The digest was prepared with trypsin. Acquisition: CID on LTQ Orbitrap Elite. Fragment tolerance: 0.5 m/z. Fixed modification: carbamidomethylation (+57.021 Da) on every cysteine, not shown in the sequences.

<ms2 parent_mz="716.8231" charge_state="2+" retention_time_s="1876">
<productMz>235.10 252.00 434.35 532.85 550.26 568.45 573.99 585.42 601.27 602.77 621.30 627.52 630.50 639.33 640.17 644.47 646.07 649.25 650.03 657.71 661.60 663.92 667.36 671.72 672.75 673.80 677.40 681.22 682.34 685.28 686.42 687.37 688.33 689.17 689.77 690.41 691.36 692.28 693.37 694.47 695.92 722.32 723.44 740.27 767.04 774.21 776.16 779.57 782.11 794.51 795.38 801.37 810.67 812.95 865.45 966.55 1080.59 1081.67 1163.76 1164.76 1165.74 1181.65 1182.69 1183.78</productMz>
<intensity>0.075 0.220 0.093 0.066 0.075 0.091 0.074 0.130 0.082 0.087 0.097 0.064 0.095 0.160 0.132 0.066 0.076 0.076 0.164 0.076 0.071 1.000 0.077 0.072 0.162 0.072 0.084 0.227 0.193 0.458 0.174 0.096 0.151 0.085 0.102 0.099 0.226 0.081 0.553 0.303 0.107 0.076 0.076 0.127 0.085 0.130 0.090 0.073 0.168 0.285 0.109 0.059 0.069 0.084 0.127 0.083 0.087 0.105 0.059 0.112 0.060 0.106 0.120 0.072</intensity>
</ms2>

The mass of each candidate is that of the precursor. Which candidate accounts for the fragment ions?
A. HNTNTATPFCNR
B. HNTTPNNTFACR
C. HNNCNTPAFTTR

A, which is HNTNTATPFCNR. Matching b and y ions: 10 for A, 4 for B and 4 for C.

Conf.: 0.99
Annotation: 693.37 [y5], 694.47 [y5 M+1], 794.51 [y6], 252.00 [b2], 639.33 [b6], 740.27 [b7], 865.45 [y7], 795.38 [y6 M+1], 1181.65 [y10], 621.30 [b6-H2O], 568.45 [b5], 1080.59 [y9], 966.55 [y8], 723.44 [b7-NH3], 722.32 [b7-H2O], 235.10 [b2-NH3], 550.26 [b5-H2O], 1163.76 [y10-H2O]